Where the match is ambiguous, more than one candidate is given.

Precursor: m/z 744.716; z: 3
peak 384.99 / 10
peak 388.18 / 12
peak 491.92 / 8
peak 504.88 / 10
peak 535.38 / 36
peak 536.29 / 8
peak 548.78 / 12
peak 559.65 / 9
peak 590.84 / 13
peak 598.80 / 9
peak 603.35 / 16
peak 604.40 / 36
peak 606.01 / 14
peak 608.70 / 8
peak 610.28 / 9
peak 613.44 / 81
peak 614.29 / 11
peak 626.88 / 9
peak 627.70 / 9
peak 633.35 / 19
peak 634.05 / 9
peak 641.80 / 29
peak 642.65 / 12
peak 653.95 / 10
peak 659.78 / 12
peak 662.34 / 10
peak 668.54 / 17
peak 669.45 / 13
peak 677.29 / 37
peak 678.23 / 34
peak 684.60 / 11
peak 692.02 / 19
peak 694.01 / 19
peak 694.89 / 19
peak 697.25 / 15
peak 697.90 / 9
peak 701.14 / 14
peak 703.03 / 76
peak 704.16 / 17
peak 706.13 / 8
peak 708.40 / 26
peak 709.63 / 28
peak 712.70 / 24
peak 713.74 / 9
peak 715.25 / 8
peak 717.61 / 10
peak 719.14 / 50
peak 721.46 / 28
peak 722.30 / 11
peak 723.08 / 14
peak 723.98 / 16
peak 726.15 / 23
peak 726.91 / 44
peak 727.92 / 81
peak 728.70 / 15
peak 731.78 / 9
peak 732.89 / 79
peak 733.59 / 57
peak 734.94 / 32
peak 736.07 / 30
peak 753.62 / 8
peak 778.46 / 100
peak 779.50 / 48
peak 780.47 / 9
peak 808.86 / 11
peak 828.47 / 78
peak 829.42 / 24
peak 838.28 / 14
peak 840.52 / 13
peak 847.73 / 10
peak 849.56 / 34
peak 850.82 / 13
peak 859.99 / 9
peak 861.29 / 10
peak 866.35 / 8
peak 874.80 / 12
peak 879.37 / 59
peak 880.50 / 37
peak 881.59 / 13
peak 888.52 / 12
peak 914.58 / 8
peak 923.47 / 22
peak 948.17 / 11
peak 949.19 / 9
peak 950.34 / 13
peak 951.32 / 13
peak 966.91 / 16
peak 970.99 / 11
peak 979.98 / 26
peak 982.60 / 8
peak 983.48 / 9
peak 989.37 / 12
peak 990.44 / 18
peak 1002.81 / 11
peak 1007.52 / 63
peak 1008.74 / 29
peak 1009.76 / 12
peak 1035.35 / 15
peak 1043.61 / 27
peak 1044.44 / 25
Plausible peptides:
#1 VQVREDTPGNEGATGWFLQK (confident, 99%)
Theoretical neutral mass: 2231.0971 Da
Share of listed intensity explained: 40%
Backbone bonds with an ion: 11 of 19
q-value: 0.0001
Precursor neutral mass: 2231.126 Da
Residues the ladder does not order: V1-D6, P8-G9, F17-Q19
Annotated peaks: 535.38 (y4), 721.46 (y5), 778.46 (y6), 879.37 (y7), 1007.52 (y9), 703.03 (y13++), 753.62 (y14++), 828.47 (b7), 982.60 (b9), 548.78 (b10++), 613.44 (b11++), 641.80 (b12++), 677.29 (b13++), 727.92 (b14++), 849.56 (b16++), 1043.61 (b19++), 536.29 (y4 13C), 722.30 (y5 13C), 779.50 (y6 13C), 829.42 (b7 13C), 880.50 (y7 13C)

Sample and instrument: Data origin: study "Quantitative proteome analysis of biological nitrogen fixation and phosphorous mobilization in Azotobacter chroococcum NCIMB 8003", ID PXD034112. Experimental condition: organism: Azotobacter chroococcum; strain: NCIMB 8003; material: cells. The peptides come from proteins digested with trypsin. The mass spectrometer used was Orbitrap Fusion, with CID as the fragmentation method. Expect fragment mass errors of up to 0.5 m/z.